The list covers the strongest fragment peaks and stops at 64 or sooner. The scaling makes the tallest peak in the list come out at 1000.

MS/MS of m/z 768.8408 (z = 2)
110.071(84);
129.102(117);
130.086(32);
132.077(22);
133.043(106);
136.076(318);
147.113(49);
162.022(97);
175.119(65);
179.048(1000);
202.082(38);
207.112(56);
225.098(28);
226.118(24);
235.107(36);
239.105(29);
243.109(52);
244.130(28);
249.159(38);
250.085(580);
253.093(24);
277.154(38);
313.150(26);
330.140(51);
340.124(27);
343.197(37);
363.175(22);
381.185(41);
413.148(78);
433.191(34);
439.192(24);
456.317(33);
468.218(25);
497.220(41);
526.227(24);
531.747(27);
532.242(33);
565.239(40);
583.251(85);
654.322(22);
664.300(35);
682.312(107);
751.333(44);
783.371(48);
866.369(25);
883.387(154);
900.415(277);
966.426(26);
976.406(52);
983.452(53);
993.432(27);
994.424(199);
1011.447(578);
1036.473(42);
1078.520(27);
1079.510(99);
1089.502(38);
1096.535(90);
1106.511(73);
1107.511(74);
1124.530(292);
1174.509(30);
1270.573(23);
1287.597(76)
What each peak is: {"y(1) +C[+57.0215]": 179.048, "y(2) +A": 250.085, "y(3) +Y": 413.148, "y(4) +L": 526.227, "b(2) +KD": 244.130, "b(3) +H": 381.185, "b(4) +S": 468.218, "b(5) +D": 583.251, "b(6) +V": 682.312, "b(8) +SN": 883.387, "b(9) +Q": 1011.447, "b(10) +L": 1124.530, "b(11) +Y": 1287.597, "b(2)-H2O": 226.118, "b(3)-H2O": 363.175, "b(5)-H2O": 565.239, "b(6)-H2O": 664.300, "b(7)-H2O": 751.333, "b(8)-NH3": 866.369, "b(8)-H2O²⁺": 433.191, "b(9)-H2O": 993.432, "b(9)-NH3": 994.424, "b(9)-H2O²⁺": 497.220, "b(10)-H2O": 1106.511, "b(10)-NH3": 1107.511, "b(11)-NH3": 1270.573, "a(6)": 654.322, "a(9)": 983.452, "a(10)": 1096.535, "internal-SN": 202.082, "internal-YA-CO": 207.112, "internal-HS": 225.098, "internal-YA": 235.107, "internal-NQ": 243.109, "internal-LY-CO": 249.159, "internal-DH": 253.093, "internal-LY": 277.154, "internal-SNQ": 330.140, "internal-DHS": 340.124, "internal-HSDV": 439.192, "imm. H": 110.071, "imm. C(cam)": 133.043, "imm. Y": 136.076}
Likeliest peptide: KDHSDVSNQLYAC[+57.0215] (99%)
Modified residues: carbamidomethylation on C13
Elemental formula: C63H97N19O24S
Monoisotopic mass: 1535.6675 Da
Error: -0.3 ppm
Intensity explained: 80%
Backbone bonds with an ion: 10 of 12
Neutral mass: 1535.667 Da
Termini: one end was not made by the enzyme
Residues whose order the peaks leave open: K1-D2, S7-N8

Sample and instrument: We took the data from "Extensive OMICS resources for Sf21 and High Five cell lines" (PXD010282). The study's record names Spodoptera frugiperda and Trichoplusia ni. The digesting enzyme was trypsin. These are deconvoluted peaks, so an ion of higher charge, the precursor included, can appear at its 1+ m/z.